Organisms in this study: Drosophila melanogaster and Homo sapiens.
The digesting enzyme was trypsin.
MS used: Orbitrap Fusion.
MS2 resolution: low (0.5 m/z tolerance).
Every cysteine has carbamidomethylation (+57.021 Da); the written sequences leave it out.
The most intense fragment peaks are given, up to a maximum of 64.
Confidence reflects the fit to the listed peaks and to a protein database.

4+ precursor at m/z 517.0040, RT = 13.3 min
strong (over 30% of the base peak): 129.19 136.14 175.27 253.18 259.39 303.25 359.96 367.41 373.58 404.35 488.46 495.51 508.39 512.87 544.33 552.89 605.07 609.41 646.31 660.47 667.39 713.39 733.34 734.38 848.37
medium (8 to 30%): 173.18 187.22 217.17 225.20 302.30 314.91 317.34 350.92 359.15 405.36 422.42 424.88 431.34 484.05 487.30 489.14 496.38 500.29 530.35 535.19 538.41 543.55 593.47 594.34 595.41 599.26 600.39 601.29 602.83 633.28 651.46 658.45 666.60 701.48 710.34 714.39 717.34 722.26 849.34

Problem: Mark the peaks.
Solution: 175.27 = y1; 303.25 = y2; 404.35 = y3; 259.39 = y4^2; 646.31 = y5; 733.34 = y6; 367.41 = y6^2; 848.37 = y7; 424.88 = y7^2; 538.41 = y9^2; 602.83 = y10^2; 660.47 = y11^2; 717.34 = y12^2; 605.07 = y15^3; 253.18 = b2; 633.28 = b5; 317.34 = b5^2; 431.34 = b7^2; 552.89 = b9^2; 609.41 = b10^2; 710.34 = b12^2; 500.29 = y4-NH3; 600.39 = b10-H2O^2; 701.48 = b12-H2O^2; 225.20 = a2; 512.87 = prec-H2O^4; 405.36 = y3 M+1; 734.38 = y6 M+1; 849.34 = y7 M+1

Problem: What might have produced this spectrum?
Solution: DHKDHIDENLDSELTKR, confident, 99%

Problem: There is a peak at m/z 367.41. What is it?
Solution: m/z 367.41 is identified as y6^2, representing the last 6 residues (SELTKR), charge 2+.